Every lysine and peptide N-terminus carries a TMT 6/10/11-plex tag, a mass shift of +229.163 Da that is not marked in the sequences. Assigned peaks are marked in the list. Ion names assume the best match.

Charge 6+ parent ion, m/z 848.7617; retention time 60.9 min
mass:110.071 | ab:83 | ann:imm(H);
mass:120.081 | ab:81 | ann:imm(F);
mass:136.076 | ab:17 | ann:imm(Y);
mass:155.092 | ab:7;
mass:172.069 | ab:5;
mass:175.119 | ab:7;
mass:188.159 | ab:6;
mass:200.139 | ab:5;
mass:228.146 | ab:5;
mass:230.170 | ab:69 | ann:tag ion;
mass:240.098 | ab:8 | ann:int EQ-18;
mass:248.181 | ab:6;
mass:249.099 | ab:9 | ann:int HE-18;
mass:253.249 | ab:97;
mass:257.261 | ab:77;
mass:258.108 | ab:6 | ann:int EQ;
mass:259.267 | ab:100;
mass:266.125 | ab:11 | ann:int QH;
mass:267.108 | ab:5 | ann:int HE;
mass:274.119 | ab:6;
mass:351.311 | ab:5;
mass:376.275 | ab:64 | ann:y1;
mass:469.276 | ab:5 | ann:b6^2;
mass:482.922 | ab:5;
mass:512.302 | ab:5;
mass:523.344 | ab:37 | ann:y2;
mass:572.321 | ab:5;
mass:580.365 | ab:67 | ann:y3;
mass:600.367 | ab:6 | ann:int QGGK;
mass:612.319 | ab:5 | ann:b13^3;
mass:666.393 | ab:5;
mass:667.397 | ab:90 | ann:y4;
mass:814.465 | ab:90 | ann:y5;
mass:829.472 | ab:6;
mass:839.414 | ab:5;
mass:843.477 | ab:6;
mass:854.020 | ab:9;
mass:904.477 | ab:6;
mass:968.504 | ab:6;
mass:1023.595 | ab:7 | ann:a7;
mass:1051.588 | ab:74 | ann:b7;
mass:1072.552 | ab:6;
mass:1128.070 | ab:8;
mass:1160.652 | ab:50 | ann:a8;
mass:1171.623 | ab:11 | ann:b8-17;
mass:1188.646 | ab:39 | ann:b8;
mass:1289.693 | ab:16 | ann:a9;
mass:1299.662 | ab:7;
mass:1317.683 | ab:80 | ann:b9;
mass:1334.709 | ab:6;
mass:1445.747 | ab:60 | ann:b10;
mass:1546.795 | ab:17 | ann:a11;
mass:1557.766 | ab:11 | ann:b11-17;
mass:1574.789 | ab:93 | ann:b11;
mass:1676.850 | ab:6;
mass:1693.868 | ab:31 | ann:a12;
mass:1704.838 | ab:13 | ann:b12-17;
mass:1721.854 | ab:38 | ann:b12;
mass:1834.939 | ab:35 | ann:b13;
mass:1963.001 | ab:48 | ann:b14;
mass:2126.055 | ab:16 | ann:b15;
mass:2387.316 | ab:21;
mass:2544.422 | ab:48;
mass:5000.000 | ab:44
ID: RFYLAGNHEQEFLQYQHQQGGKQEQENEGNNIFSGFK
Conf.: 0.90
Modified residues: only the fixed ones
Elemental formula: C218[13C]12H339N60[15N]3O68
Calculated monoisotopic mass: 5086.5319 Da
Mass error: -1.1 ppm
Cleavages seen: 15 of 36
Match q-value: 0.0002
Measured neutral mass: 5086.527 Da
Order not shown by the fragments: R1-G6, Q16-I32

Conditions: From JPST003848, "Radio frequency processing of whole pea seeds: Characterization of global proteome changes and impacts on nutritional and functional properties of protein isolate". This one is from Lathyrus oleraceus subsp. oleraceus. Conditions of this sample: material: seed protein isolate. Enzyme used for proteolysis: trypsin. Acquisition instrument: Q Exactive.